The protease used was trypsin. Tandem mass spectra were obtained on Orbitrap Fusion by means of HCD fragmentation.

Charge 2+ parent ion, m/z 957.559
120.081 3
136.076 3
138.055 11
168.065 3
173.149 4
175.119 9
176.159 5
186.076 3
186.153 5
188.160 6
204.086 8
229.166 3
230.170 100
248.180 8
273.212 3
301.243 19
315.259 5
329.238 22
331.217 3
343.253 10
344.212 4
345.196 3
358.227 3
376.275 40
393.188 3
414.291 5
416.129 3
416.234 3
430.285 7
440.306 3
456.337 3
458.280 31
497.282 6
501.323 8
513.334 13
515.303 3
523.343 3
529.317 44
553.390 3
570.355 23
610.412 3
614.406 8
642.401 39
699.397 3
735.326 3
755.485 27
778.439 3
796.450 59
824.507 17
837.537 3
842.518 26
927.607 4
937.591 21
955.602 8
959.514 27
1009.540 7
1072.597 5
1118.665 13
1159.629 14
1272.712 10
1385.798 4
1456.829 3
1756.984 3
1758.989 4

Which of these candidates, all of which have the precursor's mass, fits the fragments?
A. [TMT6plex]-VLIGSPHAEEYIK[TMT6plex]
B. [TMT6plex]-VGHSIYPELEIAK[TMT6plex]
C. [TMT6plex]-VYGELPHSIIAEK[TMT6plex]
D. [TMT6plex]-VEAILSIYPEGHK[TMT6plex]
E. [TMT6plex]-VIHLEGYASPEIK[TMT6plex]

D ([TMT6plex]-VEAILSIYPEGHK[TMT6plex]). Matches among the b and y ions: 2 for A, 2 for B, 2 for C, 19 for D and 2 for E.

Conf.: confident, 99%
Fragment assignments: [(136.076, "immonium Y"), (230.170, "intact tag"), (301.243, "a(1)"), (329.238, "b(1)"), (376.275, "y(1)"), (430.285, "a(2)"), (458.280, "b(2)"), (501.323, "a(3)"), (513.334, "y(2)"), (529.317, "b(3)"), (570.355, "y(3)"), (614.406, "a(4)"), (642.401, "b(4)"), (699.397, "y(4)"), (755.485, "b(5)"), (778.439, "y(5)-H2O"), (796.450, "y(5)"), (824.507, "b(6)-H2O"), (842.518, "b(6)"), (927.607, "a(7)"), (937.591, "b(7)-H2O"), (955.602, "b(7)"), (959.514, "y(6)"), (1072.597, "y(7)"), (1118.665, "b(8)"), (1159.629, "y(8)"), (1272.712, "y(9)"), (1385.798, "y(10)"), (1456.829, "y(11)")]